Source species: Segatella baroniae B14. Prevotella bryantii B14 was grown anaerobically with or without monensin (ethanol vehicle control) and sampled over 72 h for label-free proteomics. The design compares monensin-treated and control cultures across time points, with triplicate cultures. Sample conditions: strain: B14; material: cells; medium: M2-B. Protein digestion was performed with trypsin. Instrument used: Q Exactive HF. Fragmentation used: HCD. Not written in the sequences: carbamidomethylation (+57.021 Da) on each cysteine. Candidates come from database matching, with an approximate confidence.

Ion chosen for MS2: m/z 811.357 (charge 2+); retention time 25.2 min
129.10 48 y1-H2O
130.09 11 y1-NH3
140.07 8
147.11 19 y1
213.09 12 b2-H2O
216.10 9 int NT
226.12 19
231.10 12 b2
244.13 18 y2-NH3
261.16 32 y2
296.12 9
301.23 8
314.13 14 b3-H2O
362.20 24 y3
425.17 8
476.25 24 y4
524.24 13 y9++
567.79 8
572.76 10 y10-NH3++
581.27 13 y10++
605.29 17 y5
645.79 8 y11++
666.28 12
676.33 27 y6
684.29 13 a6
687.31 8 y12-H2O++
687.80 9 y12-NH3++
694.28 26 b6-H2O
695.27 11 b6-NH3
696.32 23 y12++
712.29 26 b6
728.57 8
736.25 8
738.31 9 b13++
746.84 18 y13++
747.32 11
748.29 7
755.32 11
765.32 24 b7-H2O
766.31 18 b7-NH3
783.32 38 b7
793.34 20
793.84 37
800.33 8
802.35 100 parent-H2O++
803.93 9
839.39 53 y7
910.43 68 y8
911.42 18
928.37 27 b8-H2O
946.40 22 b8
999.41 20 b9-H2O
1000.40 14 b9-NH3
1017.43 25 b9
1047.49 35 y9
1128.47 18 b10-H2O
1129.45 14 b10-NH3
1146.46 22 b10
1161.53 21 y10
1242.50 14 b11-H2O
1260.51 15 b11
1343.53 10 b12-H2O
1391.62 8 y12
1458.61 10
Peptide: ETTENHAYAENTNK (99%)
Molecular formula: C66H100N20O28
Calculated monoisotopic mass: 1620.7016 Da
Cleavages seen: 13 of 13
Measured neutral mass: 1620.699 Da
Residues whose order the peaks leave open: none